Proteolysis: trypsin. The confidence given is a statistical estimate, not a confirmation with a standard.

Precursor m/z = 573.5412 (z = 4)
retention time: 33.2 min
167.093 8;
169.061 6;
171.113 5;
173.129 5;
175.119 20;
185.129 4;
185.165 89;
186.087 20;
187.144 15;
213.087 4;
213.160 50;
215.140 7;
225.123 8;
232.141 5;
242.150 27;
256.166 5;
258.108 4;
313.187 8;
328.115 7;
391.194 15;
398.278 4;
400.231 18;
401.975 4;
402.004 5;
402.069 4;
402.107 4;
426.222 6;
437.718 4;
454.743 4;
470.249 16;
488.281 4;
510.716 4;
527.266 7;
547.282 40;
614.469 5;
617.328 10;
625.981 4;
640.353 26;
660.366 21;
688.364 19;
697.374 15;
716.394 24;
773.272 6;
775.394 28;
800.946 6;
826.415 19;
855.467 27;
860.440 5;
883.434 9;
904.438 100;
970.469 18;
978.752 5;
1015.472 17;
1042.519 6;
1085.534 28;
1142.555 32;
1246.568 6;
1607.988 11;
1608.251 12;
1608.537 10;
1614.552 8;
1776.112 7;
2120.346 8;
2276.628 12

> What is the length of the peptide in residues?
It contains 22 residues.

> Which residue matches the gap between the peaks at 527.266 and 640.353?
The gap is 113.087, which matches leucine or isoleucine (L/I), residue mass 113.084.

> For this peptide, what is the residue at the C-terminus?
Arginine, symbol R.

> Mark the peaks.
y1+ 175.12, a2+ 185.17, b2+ 213.16, y2+ 232.14, y3+ 426.22, y4+ 527.27, y5+ 640.35, y6+ 697.37, y7+ 826.42, y8+ 883.43, y9+ 970.47, y11+ 1142.56

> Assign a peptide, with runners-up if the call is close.
VLVGQEETGHVTASGEGLTH(+57.02)GR (high)